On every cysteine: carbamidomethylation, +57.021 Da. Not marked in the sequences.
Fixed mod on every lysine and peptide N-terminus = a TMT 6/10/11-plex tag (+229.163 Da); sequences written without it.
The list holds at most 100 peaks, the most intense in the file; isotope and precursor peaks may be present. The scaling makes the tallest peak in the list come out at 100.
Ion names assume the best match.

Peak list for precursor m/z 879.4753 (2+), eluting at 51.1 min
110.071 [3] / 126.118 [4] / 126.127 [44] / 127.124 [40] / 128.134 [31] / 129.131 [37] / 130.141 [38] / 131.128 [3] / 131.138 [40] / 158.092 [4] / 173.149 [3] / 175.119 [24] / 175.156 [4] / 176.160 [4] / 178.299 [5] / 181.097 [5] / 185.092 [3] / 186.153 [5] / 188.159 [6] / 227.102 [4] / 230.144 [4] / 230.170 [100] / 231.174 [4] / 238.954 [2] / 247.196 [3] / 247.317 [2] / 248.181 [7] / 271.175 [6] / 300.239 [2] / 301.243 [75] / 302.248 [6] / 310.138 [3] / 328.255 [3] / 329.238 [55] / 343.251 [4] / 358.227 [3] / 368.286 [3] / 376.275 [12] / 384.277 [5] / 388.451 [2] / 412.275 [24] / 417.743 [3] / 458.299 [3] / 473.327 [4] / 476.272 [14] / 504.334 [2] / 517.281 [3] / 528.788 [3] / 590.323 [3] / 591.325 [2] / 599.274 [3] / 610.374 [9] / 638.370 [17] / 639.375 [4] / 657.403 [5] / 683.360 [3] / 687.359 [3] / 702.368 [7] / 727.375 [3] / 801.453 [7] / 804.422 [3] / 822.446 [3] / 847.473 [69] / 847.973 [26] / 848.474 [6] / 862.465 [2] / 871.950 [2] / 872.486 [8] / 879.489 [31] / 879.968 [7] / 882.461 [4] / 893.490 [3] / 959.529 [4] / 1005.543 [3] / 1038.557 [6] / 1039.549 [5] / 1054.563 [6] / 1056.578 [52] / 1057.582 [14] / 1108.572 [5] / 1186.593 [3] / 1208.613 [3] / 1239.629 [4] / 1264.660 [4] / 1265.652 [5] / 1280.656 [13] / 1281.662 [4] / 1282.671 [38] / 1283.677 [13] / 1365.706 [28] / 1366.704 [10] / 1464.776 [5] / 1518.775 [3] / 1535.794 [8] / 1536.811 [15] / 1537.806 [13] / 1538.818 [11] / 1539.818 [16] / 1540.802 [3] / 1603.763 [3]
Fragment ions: 175.119 y1 +R, 657.403 y6, 801.453 y8 +GS, 872.486 y9 +A, 959.529 y10 +S, 1056.578 y11 +P, 528.788 y11++, 1282.671 y13 +PE, 329.238 b1 +V, 476.272 b2 +M[+15.9949], 702.368 b4 +PE, 158.092 y1-NH3, 271.175 y2-NH3, 1038.557 y11-H2O, 1264.660 y13-H2O, 1265.652 y13-NH3, 1365.706 y14-CH4SO, 412.275 b2-CH4SO, 638.370 b4-CH4SO, 893.490 b7-CH4SO, 301.243 a1, 847.473 precursor-CH4SO++, 230.170 cleaved tag, 126.118 reporter ion, 126.127 reporter ion, 127.124 reporter ion, 128.134 reporter ion, 129.131 reporter ion, 130.141 reporter ion, 131.138 reporter ion, 231.174 cleaved tag iso1, 302.248 a1 iso1, 639.375 b4-CH4SO iso1, 847.973 precursor-CH4SO++ iso1, 848.474 precursor-CH4SO++ iso2, 1057.582 y11 iso1, 1283.677 y13 iso1, 1366.704 y14-CH4SO iso1
Matches:
  VM[+15.9949]PEPSAGSAQGLLR, probability 99%
PTMs: oxidation on M2 | Chemical formula: C72[13C]4H129N20[15N]O24S | Matched intensity: 73% | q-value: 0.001 | Protein match: Transcriptional repressor p66 alpha (Gatad2a, Q8CHY6) | Residues: 46-60 | Precursor neutral mass: 1756.936 Da

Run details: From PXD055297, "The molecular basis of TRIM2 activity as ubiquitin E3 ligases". Organisms in this study: Homo sapiens and Mus musculus. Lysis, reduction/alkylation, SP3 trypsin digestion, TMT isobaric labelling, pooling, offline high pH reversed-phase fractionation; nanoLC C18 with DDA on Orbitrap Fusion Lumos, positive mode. Sample conditions: method: TMT isobaric labelling, high pH reversed-phase fractionation, nanoLC-MS/MS DDA; fraction: fraction 11. For digestion, trypsin was used. The data were collected using HCD fragmentation.